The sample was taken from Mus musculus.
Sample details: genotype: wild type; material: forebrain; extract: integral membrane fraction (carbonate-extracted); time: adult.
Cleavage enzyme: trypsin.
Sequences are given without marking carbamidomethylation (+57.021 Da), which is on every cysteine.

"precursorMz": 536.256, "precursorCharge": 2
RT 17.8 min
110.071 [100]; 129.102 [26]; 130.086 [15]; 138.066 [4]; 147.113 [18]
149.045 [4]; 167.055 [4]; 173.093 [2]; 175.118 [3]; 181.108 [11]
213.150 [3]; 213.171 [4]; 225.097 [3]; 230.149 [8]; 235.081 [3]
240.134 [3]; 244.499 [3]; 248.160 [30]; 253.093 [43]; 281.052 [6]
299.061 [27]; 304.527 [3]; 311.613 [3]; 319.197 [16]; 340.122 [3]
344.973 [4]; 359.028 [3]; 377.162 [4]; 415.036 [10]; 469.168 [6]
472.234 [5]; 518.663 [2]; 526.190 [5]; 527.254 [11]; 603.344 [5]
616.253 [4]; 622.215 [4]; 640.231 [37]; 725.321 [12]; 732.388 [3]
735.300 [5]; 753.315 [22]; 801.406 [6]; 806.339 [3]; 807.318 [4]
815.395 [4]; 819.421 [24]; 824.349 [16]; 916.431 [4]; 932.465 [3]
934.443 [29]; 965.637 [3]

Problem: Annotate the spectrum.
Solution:
y1+	147.113
y2+	248.160
y3+	319.197
y6+	603.344
y7+	732.388
y8+	819.421
y9+	934.443
b2+	253.093
b3+	340.122
b4+	469.168
b5+	526.190
b6+	640.231
b7+	753.315
b7++	377.162
b8+	824.349
y1-H2O+	129.102
y1-NH3+	130.086
y2-H2O+	230.149
y8-H2O+	801.406
y9-H2O+	916.431
b2-H2O+	235.081
b6-H2O+	622.215
b6-H2O++	311.613
b7-H2O+	735.300
b8-H2O+	806.339
b8-NH3+	807.318
a2+	225.097
a7+	725.321
precursor-H2O++	527.254
AT internal	173.093
Imm-H	110.071

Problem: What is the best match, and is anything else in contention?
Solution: HDSEGNLATK
How sure: firm, 99%

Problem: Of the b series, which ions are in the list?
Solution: b2, b3, b4, b5, b6, b7 and b8.

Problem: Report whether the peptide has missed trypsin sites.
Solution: The peptide contains none.